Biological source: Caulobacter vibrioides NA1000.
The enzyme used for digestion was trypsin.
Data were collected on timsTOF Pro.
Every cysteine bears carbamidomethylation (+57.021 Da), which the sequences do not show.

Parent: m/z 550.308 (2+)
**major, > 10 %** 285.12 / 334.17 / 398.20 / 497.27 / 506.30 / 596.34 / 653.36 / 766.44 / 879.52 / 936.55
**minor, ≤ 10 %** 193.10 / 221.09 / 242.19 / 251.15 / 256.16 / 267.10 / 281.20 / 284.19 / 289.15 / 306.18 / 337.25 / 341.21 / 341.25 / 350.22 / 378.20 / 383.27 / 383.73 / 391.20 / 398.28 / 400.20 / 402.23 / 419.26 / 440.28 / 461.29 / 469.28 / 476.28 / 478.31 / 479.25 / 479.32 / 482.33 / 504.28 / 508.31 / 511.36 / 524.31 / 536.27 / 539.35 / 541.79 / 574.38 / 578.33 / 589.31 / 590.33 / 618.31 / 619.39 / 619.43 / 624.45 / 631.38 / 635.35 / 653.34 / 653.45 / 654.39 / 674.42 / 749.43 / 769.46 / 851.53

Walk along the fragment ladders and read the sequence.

Precursor (2+) at m/z 550.308: neutral mass 1098.601 Da.

y series, reading in from the C-terminus, initial value water plus a proton (19.018):
y2 285.12: +266.10 = possibly E + H
y3 398.20: +113.08 = L/I
y4 497.27: +99.07 = V
y5 596.34: +99.07 = V
y6 653.36: +57.02 = G
y7 766.44: +113.08 = L/I
y8 879.52: +113.08 = L/I
y9 936.55: +57.03 = G
Mass difference, last y ion to MH+: 163.06 = Y

b ladder, read from the N-terminal end, beginning with a proton (1.007):
b2 221.09: +220.08 = possibly G + Y
b3 334.17: +113.08 = L/I
b5 504.28: +170.11 = possibly A + V, or G + L/I

These singly charged ions give only part of the sequence: YGLLGVVL<gap 266.10>. Any L could be I.

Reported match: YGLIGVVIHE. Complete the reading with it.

- HE: calculated 266.102, observed 266.10
Its calculated mass is 1098.607 Da, and the precursor gives 1098.601.

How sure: 0.99
Identified fragments: a2 = 193.10, b2 = 221.09, int. IH = 251.15, y2-H2O = 267.10, int. GLI = 284.19, y2 = 285.12, a3 = 306.18, b3 = 334.17, int. VIH = 350.22, y7^2 = 383.73, y3 = 398.20, a5 = 476.28, y4 = 497.27, b5 = 504.28, parent-NH3^2 = 541.79, y5-H2O = 578.33, y5 = 596.34, y6-H2O = 635.35, y6 = 653.36, y7 = 766.44, y8 = 879.52, y9 = 936.55